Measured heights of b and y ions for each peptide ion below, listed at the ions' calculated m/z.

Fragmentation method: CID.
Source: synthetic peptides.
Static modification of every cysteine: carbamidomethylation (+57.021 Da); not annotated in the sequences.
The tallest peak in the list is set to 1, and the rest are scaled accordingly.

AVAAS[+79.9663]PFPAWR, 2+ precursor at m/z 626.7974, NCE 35
242.150 | 0.090 (b3)
313.187 | 0.060 (b4)
338.682 | 0.010 (y5²⁺)
361.198 | 0.080 (y2)
432.235 | 0.040 (y3)
470.707 | 0.050 (y7²⁺)
480.185 | 0.040 (b5)
506.226 | 0.090 (y8²⁺)
529.288 | 0.510 (y4)
541.745 | 1.000 (y9²⁺)
591.279 | 0.070 (y10²⁺)
676.357 | 0.040 (y5)
724.307 | 0.070 (b7)
773.409 | 0.480 (y6)
892.396 | 0.040 (b9)
940.408 | 0.200 (y7)
1011.445 | 0.160 (y8)
1078.476 | 0.120 (b10)
1082.482 | 0.150 (y9)

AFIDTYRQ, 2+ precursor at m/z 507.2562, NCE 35
147.076 | 0.030 (y1)
219.113 | 0.630 (b2)
303.178 | 0.110 (y2)
332.197 | 0.220 (b3)
398.203 | 0.360 (y6²⁺)
434.222 | 0.040 (b7²⁺)
447.224 | 0.160 (b4)
466.241 | 0.270 (y3)
471.738 | 0.090 (y7²⁺)
548.271 | 0.110 (b5)
567.289 | 0.310 (y4)
682.315 | 1.000 (y5)
711.335 | 0.070 (b6)
795.400 | 0.980 (y6)
867.436 | 0.390 (b7)

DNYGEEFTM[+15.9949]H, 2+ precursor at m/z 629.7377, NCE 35
230.077 | 0.230 (b2)
303.112 | 0.030 (y2)
340.639 | 0.020 (y5²⁺)
393.140 | 0.160 (b3)
404.160 | 0.280 (y3)
405.160 | 0.060 (y6²⁺)
433.671 | 0.090 (y7²⁺)
450.162 | 0.060 (b4)
515.203 | 0.380 (y8²⁺)
551.228 | 0.390 (y4)
572.224 | 0.100 (y9²⁺)
579.205 | 0.150 (b5)
680.271 | 0.500 (y5)
708.247 | 0.100 (b6)
809.313 | 0.220 (y6)
855.316 | 0.110 (b7)
866.335 | 1.000 (y7)
956.363 | 0.020 (b8)
1029.398 | 0.320 (y8)
1103.399 | 0.020 (b9)